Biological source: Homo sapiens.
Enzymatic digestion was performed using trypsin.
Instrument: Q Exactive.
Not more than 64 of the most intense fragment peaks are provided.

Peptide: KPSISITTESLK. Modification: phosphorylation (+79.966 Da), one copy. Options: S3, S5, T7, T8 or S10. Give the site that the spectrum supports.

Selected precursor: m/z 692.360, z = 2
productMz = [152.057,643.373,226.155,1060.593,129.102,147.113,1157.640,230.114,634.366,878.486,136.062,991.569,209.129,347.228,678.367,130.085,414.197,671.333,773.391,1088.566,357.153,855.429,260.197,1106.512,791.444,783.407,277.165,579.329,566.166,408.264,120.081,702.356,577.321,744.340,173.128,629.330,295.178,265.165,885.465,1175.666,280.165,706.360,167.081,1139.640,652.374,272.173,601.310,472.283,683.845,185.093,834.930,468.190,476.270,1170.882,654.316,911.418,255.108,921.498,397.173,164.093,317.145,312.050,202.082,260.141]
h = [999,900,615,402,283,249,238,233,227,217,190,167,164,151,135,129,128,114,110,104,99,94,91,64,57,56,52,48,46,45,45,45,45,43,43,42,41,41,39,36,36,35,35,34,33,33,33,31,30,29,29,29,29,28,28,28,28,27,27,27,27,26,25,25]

y8 at 878.486 and y9 at 991.569 can be matched with the modification on S3, but not with it on S5. y6 at 678.367, y8 at 878.486 and y9 at 991.569 can be explained by S3 but not by T7. What is seen for y6 at 678.367, y8 at 878.486 and y9 at 991.569 fits S3 and does not fit T8. Assigned site S3: KPS(+79.97)ISITTESLK.

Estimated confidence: very strong, 99%
Ions assigned: y1-H2O = 129.102, y1-NH3 = 130.085, y1 = 147.113, b2-NH3 = 209.129, b2 = 226.155, y2 = 260.197, b3-H3PO4 = 295.178, y3 = 347.228, b4-H3PO4 = 408.264, y4 = 476.270, y5 = 577.321, y11-H3PO4 2+ = 579.329, p-H3PO4 2+ = 643.373, y6 = 678.367, p-NH3 2+ = 683.845, b6 = 706.360, y7 = 791.444, y8 = 878.486, y9 = 991.569, y10-H3PO4 = 1060.593, b10-H2O = 1106.512, b11-H3PO4 = 1139.640, y11-H3PO4 = 1157.640